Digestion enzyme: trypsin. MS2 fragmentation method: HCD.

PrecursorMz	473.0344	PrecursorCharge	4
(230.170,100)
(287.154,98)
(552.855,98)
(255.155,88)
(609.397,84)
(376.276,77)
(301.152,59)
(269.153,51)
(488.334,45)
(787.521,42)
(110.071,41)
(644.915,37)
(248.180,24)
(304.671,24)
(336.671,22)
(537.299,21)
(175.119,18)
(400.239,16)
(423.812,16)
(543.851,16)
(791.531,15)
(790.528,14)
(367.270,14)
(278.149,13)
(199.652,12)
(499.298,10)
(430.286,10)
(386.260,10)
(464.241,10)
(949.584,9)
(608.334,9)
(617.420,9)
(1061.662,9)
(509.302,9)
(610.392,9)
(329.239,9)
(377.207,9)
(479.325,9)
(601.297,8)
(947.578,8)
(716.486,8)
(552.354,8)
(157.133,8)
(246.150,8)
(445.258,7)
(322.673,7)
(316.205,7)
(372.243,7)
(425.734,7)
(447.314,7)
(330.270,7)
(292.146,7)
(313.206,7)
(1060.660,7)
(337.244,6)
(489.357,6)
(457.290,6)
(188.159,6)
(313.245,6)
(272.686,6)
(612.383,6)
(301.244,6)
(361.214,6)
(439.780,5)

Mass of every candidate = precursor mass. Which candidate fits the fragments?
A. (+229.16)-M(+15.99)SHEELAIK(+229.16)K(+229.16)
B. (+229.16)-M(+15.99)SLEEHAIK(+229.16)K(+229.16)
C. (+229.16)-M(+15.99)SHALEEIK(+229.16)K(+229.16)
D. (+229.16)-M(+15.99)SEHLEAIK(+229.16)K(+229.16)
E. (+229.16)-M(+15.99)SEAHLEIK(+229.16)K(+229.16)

It's C: (+229.16)-M(+15.99)SHALEEIK(+229.16)K(+229.16). Count the b and y ions that match: 9 for A, 5 for B, 12 for C, 5 for D and 6 for E.

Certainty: 99%
Fragment assignments:
- 110.071: Imm-H
- 230.170: intact tag
- 292.146: b3-H2O(2+)
- 301.152: b3(2+)
- 336.671: b4(2+)
- 367.270: y2(2+)
- 376.276: y1
- 377.207: b1
- 400.239: b2-CH4SO
- 423.812: y3(2+)
- 464.241: b2
- 479.325: y4-H2O(2+)
- 488.334: y4(2+)
- 537.299: b3-CH4SO
- 543.851: y5-H2O(2+)
- 552.855: y5(2+)
- 601.297: b3
- 608.334: b4-CH4SO
- 609.397: y6(2+)
- 644.915: y7(2+)